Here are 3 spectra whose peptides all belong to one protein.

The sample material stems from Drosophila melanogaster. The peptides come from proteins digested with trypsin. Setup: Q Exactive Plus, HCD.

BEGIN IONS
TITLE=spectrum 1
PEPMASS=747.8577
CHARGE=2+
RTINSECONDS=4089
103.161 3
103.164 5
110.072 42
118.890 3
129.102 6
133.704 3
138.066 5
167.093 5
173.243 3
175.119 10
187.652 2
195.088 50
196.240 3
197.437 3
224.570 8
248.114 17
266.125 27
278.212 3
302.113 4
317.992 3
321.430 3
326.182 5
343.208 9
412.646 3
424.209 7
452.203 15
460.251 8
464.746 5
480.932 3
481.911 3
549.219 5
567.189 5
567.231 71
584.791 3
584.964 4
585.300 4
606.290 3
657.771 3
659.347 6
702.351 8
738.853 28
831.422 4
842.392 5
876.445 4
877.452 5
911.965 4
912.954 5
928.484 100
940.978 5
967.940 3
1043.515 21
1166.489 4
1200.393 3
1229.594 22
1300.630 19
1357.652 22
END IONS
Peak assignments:
110.07  H immonium
167.09  a2+
175.12  y1+
195.09  b2+
248.11  b3-H2O+
266.13  b3+
302.11  internal-WD
326.18  y3-NH3+
343.21  y3+
424.21  a4+
452.20  b4+
464.75  y9++
549.22  b5-H2O+
567.23  b5+
606.29  y11-H2O++
659.35  y6+
738.85  precursor-H2O++
928.48  y9+
1043.52  y10+
1229.59  y11+
1300.63  y12+
1357.65  y13+
Proposed peptide: HGAWDPTANTTPAR (99%)

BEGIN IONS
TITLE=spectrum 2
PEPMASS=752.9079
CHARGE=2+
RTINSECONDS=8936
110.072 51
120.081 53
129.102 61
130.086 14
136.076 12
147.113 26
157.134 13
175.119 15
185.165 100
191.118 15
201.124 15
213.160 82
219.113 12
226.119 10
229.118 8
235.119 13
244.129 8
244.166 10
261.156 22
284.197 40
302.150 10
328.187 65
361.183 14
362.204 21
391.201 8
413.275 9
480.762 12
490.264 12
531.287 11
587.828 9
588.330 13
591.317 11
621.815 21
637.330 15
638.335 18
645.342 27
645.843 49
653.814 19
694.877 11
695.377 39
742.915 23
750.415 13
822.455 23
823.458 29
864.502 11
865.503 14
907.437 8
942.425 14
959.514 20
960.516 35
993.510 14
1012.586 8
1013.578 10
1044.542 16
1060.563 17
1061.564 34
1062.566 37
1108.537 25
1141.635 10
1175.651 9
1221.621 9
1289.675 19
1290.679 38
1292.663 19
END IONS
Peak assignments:
129.10  y1-H2O+
130.09  y1-NH3+
147.11  y1+
185.17  a2+
213.16  b2+
244.17  y2+
284.20  b3+
391.20  y3+
591.32  y5+
993.51  y9+
1044.54  y10-CH4SO+
1108.54  y10+
1221.62  y11+
1292.66  y12+
Proposed peptide: IVAIDGTMITVM[Oxidation]PK (99%)

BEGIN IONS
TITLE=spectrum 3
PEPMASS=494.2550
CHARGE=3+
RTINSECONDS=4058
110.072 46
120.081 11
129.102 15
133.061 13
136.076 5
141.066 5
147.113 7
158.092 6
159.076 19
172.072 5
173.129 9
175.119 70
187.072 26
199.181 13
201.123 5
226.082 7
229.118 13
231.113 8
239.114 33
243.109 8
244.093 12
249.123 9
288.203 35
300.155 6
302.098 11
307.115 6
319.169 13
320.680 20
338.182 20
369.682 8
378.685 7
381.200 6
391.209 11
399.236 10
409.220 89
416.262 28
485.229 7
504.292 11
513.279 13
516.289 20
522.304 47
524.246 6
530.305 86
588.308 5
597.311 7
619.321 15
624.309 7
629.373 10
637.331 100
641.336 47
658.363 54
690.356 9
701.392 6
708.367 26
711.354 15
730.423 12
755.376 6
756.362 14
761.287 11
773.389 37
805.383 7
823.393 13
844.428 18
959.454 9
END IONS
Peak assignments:
110.07  H immonium
158.09  y1-NH3+
159.08  internal-DA-CO
173.13  internal-TV-CO
175.12  y1+
187.07  internal-DA
201.12  internal-TV
229.12  internal-LD
239.11  b2+
243.11  internal-QN
244.09  internal-DQ
288.20  y2+
300.16  internal-ALD
302.10  internal-DAD
319.17  b6++
338.18  b3+
378.69  y6-NH3++
391.21  b4-H2O+
399.24  y3-NH3+
409.22  b4+
416.26  y3+
504.29  b5-H2O+
513.28  y4-NH3+
522.30  b5+
524.25  b10-H2O++
530.31  y4+
619.32  b6-H2O+
637.33  b6+
641.34  y5-NH3+
658.36  y5+
690.36  b7-H2O+
708.37  b7+
755.38  y6-H2O+
756.36  y6-NH3+
773.39  y6+
805.38  b8-H2O+
823.39  b8+
844.43  y7+
959.45  y8+
Proposed peptide: HTVALDADQNQIR (99%)

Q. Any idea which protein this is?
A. Transcription elongation factor SPT5 (Spt5, Q9V460).

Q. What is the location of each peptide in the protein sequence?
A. IVAIDGTMITVMPK (481-494), HTVALDADQNQIR (624-636), HGAWDPTANTTPAR (858-871).

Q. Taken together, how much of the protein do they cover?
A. Sequence coverage: 41/1078 residues, 4%.